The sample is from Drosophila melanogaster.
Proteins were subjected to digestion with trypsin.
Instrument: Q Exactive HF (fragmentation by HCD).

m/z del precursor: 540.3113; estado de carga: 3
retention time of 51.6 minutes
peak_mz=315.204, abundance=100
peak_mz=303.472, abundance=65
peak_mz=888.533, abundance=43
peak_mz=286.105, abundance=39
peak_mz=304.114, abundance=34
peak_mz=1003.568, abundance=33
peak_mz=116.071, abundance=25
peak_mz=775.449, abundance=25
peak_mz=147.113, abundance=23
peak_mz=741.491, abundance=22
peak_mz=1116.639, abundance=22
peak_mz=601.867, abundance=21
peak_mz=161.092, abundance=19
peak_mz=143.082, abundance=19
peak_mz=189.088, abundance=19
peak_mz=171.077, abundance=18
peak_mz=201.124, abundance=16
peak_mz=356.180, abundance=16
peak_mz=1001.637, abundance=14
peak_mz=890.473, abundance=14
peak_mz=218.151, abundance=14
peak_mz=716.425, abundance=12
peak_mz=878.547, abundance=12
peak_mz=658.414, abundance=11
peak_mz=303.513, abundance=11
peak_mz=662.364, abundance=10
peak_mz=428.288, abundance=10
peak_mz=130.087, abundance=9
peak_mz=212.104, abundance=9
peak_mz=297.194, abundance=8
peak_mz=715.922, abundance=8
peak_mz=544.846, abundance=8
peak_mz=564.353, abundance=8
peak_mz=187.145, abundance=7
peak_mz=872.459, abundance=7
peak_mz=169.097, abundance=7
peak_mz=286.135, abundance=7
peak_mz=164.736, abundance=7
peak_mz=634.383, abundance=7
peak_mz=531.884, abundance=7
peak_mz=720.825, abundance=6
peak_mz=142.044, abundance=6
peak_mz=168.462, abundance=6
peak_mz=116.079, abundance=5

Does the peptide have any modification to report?
Nope.

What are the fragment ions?
- y3+, 315.204
- b3-H2O+, 286.105
- b3+, 304.114
- y1+, 147.113
- y7+, 741.491
- y12++, 601.867
- a2+, 161.092
- b2+, 189.088
- b2-H2O+, 171.077
- y2-NH3+, 201.124
- y2+, 218.151
- y14++ iso1, 716.425
- y8+, 878.547
- y13++, 658.414
- y4+, 428.288
- y1-NH3+, 130.087
- internal GGP, 212.104
- y3-H2O+, 297.194
- y14++, 715.922
- y10++, 544.846
- y11-H2O++, 564.353
- internal PA, 169.097

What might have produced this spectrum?
STDLGGPLHSLIIPAK [almost certain, 99%]

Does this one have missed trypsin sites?
No missed sites.